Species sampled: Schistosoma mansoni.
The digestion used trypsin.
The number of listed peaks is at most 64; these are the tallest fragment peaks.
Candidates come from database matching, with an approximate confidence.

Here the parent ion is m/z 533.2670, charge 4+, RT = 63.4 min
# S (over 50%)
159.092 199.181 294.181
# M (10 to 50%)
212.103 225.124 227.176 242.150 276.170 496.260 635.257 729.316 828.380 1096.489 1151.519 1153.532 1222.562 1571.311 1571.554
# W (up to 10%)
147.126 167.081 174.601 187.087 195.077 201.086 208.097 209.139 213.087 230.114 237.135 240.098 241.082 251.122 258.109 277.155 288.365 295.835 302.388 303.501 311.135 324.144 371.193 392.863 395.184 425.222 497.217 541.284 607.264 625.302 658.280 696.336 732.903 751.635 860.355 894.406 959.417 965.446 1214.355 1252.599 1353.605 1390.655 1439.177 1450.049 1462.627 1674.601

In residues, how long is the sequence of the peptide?
It contains 18 residues.

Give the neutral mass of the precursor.
By the relation M = (m/z − 1.00728) × 4, M is 2129.039 Da.

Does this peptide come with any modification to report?
No, nothing to report.

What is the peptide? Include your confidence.
ILQEAWHVGRDEAEAMFK
P(correct): 99%
Could also be: none in contention

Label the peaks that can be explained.
294.181 → y2+
425.222 → y3+
496.260 → y4+
625.302 → y5+
696.336 → y6+
1153.532 → y10+
1252.599 → y11+
227.176 → b2+
276.170 → y2-H2O+
277.155 → y2-NH3+
199.181 → a2+
201.086 → int. EA
209.139 → int. HV-CO
230.114 → int. QE-CO
237.135 → int. HV
240.098 → int. QE-H2O
242.150 → int. LQ
258.109 → int. QE
324.144 → int. WH
371.193 → int. LQE
395.184 → int. AWH
159.092 → W immonium

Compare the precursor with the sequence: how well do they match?
Theory gives m/z 533.2664; the error is then +1.2 ppm.

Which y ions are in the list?
y2, y3, y4, y5, y6, y10 and y11.